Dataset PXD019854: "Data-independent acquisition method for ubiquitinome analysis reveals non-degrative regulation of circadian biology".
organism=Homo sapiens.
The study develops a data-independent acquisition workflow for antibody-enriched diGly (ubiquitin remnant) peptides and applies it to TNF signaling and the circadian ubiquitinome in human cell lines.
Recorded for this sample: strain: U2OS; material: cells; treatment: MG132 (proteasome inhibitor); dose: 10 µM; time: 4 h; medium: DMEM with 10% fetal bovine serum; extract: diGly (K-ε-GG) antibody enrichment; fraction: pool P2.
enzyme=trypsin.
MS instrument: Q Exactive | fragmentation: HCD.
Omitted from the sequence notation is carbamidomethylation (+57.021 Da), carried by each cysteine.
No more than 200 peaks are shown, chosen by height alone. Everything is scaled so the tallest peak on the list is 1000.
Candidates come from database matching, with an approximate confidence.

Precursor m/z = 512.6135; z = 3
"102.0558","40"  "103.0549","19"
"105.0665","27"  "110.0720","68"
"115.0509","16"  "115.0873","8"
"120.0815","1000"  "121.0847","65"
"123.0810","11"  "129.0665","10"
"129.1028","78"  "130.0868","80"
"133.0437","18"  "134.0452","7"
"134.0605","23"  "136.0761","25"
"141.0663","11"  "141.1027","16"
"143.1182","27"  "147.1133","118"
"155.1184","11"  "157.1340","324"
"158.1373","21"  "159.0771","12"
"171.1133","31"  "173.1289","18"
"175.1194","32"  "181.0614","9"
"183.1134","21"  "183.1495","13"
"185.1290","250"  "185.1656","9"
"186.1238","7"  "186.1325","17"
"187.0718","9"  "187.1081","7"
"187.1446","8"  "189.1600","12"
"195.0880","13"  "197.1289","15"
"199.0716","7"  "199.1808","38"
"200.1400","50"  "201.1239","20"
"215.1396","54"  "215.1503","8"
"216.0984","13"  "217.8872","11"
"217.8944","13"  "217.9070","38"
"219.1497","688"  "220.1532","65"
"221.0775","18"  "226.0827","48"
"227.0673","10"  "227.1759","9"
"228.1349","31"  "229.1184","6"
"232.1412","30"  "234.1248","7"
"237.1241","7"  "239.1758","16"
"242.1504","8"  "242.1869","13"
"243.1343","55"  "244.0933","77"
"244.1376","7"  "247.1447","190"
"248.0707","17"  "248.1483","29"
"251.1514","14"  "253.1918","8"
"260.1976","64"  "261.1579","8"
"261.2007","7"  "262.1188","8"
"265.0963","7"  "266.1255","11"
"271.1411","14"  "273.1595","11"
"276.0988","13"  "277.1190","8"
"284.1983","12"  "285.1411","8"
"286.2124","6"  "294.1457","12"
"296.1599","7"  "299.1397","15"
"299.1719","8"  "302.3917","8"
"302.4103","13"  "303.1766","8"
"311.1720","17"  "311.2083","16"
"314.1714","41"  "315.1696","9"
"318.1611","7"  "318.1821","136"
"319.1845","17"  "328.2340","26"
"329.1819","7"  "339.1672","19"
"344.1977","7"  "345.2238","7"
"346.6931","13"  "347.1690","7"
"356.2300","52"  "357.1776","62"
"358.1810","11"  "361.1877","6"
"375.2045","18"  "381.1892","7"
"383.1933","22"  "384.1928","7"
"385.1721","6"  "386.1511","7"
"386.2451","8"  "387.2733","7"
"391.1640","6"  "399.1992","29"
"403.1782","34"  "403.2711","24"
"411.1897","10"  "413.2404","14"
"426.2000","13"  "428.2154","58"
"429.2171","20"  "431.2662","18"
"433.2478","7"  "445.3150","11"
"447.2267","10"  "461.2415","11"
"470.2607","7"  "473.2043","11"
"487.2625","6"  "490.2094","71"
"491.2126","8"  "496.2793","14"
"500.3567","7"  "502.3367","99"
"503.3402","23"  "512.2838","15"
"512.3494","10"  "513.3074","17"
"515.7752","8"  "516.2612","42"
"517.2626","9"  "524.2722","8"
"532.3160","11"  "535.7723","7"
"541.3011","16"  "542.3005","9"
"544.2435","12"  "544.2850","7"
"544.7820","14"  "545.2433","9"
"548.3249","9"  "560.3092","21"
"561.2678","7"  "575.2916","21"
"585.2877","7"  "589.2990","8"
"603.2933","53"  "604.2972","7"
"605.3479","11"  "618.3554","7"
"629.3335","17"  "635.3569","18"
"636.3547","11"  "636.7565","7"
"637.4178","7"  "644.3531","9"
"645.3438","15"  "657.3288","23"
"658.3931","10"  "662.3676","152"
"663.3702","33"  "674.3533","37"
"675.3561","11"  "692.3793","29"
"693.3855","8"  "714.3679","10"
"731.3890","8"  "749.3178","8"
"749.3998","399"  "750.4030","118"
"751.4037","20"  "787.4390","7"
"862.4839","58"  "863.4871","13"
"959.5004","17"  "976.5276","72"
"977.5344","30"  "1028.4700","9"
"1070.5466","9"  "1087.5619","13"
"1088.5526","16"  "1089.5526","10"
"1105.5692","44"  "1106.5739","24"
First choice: FVALENISCK[+114.0429]IK (0.99)
Modifications: a diglycine remnant of ubiquitin on K10
Intensity explained: 80%
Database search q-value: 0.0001
Protein: Nuclear protein localization protein 4 homolog (NPLOC4, Q8TAT6)
Residues: 180-191
Measured neutral mass: 1534.819 Da
Interpreted peaks: 120.0815 (imm F); 219.1497 (a2); 749.3998 (y5); 157.1340 (AL-CO internal); 185.1290 (AL internal); 247.1447 (b2); 662.3676 (y4); 318.1821 (b3); 750.4030 (y5 isotope); 147.1133 (y1); 502.3367 (y3); 130.0868 (y1-NH3); 129.1028 (y1-H2O); 244.0933 (EN internal); 976.5276 (y7); 490.2094 (SCK[+114.0429] internal); 220.1532 (a2 isotope); 121.0847 (imm F isotope); 260.1976 (y2); 357.1776 (LEN internal); 862.4839 (y6); 428.2154 (ALEN internal); 243.1343 (LE internal); 215.1396 (LE-CO internal); 603.2933 (ISCK[+114.0429] internal); 356.2300 (K[+114.0429]I internal); 200.1400 (NI-CO internal); 226.0827 (EN-H2O internal); 1105.5692 (y8); 516.2612 (CK[+114.0429]I internal); 314.1714 (ALE internal); 102.0558 (imm E); 674.3533 (b6); 403.1782 (CK[+114.0429] internal); 663.3702 (y4 isotope); 171.1133 (VA internal); 228.1349 (NI internal); 977.5344 (y7 isotope); 248.1483 (b2 isotope); 143.1182 (VA-CO internal); 328.2340 (K[+114.0429]I-CO internal); 1106.5739 (y8 isotope); 403.2711 (a4); 657.3288 (b6-NH3); 503.3402 (y3 isotope); 158.1373 (AL-CO internal isotope); 560.3092 (b5); 183.1134 (IS-H2O internal); 201.1239 (IS internal); 751.4037 (y5 2nd isotope); 429.2171 (ALEN internal isotope); 339.1672 (LEN-H2O internal); 133.0437 (imm C(cam)); 431.2662 (b4); 173.1289 (IS-CO internal); 375.2045 (y5++); 186.1325 (AL internal isotope); 959.5004 (y7-NH3); 319.1845 (b3 isotope); 248.0707 (SC internal); 1088.5526 (y8-NH3); 645.3438 (y10++); 413.2404 (VALE internal); 242.1869 (y2-H2O); 863.4871 (y6 isotope); 1087.5619 (y8-H2O); 216.0984 (EN-CO internal); 284.1983 (VAL internal); 675.3561 (b6 isotope); 532.3160 (a5); 358.1810 (LEN internal isotope); 1089.5526 (y8-NH3 isotope); 315.1696 (NIS internal); 517.2626 (CK[+114.0429]I internal isotope); 644.3531 (y4-H2O); 731.3890 (y5-H2O); 491.2126 (SCK[+114.0429] internal isotope); 261.2007 (y2 isotope); 787.4390 (b7); 470.2607 (LENI internal); 544.2850 (y8-H2O++); 244.1376 (LE internal isotope); 296.1599 (ALE-H2O internal); 604.2972 (ISCK[+114.0429] internal isotope)